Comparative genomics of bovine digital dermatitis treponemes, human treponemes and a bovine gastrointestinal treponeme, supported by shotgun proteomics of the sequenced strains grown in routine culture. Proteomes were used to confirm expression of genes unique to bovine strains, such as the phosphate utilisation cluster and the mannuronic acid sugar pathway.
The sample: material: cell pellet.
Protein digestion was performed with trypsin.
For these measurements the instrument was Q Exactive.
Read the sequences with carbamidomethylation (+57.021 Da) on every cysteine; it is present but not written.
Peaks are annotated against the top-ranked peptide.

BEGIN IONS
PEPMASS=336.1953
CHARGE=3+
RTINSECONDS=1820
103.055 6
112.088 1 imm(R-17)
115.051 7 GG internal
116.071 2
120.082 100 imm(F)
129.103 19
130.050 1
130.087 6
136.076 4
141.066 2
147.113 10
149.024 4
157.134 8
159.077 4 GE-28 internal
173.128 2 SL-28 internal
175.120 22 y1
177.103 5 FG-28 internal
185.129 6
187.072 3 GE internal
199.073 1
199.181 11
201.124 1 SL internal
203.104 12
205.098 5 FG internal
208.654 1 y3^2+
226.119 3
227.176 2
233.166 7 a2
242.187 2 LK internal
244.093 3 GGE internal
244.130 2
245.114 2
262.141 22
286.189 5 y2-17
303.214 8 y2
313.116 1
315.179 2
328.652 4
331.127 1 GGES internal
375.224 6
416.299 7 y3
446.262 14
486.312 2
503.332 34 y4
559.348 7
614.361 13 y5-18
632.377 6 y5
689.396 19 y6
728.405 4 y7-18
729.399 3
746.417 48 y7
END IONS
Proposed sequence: LFGGESLKR [99%]
PTMs: none
Calculated monoisotopic mass: 1005.5607 Da
Precursor mass error: +3.3 ppm
Intensity explained: 66%
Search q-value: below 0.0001
Order not fixed by the main ion series: L1-F2